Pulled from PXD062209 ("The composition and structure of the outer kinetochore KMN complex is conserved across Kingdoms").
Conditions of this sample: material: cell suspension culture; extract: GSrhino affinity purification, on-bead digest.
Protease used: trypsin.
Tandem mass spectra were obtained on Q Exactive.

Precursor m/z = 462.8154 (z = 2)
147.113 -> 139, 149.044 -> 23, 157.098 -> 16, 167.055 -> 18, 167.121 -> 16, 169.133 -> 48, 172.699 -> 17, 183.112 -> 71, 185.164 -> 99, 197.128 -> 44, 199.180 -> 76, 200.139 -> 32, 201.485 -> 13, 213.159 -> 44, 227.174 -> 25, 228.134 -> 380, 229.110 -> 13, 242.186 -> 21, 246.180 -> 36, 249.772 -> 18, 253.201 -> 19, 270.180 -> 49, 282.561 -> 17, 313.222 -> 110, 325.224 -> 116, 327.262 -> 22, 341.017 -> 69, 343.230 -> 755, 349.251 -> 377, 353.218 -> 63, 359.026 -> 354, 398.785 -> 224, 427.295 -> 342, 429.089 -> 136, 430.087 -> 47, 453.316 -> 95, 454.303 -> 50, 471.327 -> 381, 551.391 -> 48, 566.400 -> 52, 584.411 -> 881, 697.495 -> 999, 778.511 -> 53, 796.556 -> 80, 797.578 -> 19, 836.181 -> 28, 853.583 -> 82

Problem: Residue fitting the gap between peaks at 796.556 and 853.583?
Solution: Difference 57.027, in line with glycine (G) (residue mass 57.021).

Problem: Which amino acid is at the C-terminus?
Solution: Residue: lysine (K).

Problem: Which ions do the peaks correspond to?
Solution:
  147.113 y1
  157.098 GV internal
  169.133 PV-CO internal
  185.164 VI-CO internal
  197.128 PV internal
  199.180 II-CO internal
  200.139 a3
  213.159 VI internal
  227.174 II internal
  228.134 b3
  242.186 IK internal
  246.180 y2
  270.180 GVI internal
  325.224 y3-H2O
  343.230 y3
  349.251 y6++
  398.785 y7++
  427.295 y8++
  453.316 y4-H2O
  454.303 b5
  471.327 y4
  584.411 y5
  697.495 y6
  778.511 b8
  796.556 y7
  853.583 y8

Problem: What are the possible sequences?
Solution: AGVIIKPVK
Conf.: confident, 99%

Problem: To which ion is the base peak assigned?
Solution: mz=697.495; ion=y6; description=the last 6 residues (IIKPVK), charge 1+

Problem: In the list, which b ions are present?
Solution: b3, b5 and b8.

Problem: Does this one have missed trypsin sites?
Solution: Zero.

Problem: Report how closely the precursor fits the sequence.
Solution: The computed m/z is 462.8157; the error is therefore -0.6 ppm.